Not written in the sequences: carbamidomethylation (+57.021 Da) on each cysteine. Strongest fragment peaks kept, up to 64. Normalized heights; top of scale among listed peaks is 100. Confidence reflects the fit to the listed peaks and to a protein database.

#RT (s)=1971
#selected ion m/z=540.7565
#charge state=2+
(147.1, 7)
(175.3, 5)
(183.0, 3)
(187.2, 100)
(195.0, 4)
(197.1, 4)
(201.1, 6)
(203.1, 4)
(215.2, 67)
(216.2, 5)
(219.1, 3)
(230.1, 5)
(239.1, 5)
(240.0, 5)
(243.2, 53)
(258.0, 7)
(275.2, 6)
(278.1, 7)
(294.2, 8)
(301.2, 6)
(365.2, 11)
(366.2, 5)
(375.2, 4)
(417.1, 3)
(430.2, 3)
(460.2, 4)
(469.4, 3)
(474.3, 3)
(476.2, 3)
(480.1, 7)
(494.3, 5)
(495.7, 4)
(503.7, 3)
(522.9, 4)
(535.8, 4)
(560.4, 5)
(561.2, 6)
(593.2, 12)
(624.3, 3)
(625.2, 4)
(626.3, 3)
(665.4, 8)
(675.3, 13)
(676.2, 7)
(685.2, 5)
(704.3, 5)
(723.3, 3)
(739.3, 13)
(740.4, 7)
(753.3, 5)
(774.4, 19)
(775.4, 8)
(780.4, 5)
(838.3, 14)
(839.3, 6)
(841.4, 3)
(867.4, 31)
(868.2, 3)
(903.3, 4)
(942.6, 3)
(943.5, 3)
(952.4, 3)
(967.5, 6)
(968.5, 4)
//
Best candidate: LEVNMQ[+0.9840]AM[+15.9949]K (confidence 90%)
PTMs: deamidation on Q6 and oxidation on M8; Formula: C44H77N11O16S2; Calculated mass: 1079.4991 Da; Precursor mass error: -0.6 ppm; Backbone bonds with an ion: 8 of 8; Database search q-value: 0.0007; Organism: Homo sapiens; Precursor neutral mass: 1079.498 Da; Stretches of unproven order: none
Annotation: 215.2: a2, 243.2: b2, 838.3: y7, 739.3: y6, 365.2: y3, 294.2: y2, 740.4: y6 isotope, 147.1: y1, 839.3: y7 isotope, 967.5: y8, 494.3: y4, 625.2: y5, 968.5: y8 isotope

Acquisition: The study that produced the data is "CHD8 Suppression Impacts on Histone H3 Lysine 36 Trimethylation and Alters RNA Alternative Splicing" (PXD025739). Source species: Homo sapiens. Sample conditions: strain: iPSC-derived neural progenitor line GM8330-8; material: nuclear fraction; treatment: CHD8 immunoprecipitation (antibody NB100-60418, C-terminal); extract: co-immunoprecipitate, in-gel trypsin digest. Enzyme: trypsin. The peptide ions were fragmented by HCD; the mass spectrometer was Orbitrap Fusion. The fragment scans are low resolution (about ±0.5 m/z).